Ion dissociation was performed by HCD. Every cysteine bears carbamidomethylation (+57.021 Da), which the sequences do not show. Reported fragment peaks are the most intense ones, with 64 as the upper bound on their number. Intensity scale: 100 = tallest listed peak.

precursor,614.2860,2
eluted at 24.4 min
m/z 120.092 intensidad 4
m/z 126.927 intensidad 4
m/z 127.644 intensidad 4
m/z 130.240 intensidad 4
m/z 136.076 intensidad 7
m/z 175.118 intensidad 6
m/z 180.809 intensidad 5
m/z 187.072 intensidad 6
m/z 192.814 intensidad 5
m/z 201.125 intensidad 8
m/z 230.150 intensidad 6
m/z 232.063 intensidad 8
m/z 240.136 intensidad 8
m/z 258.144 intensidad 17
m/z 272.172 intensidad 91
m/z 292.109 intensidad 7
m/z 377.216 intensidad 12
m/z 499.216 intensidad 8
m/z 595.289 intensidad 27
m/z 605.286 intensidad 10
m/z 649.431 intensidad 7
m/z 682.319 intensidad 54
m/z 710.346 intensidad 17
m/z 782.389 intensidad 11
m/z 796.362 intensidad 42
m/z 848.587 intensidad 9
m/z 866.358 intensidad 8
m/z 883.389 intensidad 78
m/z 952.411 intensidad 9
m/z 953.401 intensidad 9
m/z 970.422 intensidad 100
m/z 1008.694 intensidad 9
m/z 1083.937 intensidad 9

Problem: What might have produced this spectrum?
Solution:
* SGLSSNSSMTTR [99%]

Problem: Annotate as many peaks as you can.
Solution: y1 (175.118) | int. LS (201.125) | a3 (230.150) | b3-18 (240.136) | b3 (258.144) | y3 (377.216) | y5 (595.289) | prec-18(2+) (605.286) | y6 (682.319) | y7 (796.362) | y8-17 (866.358) | y8 (883.389) | b10 (952.411) | y9-17 (953.401) | y9 (970.422)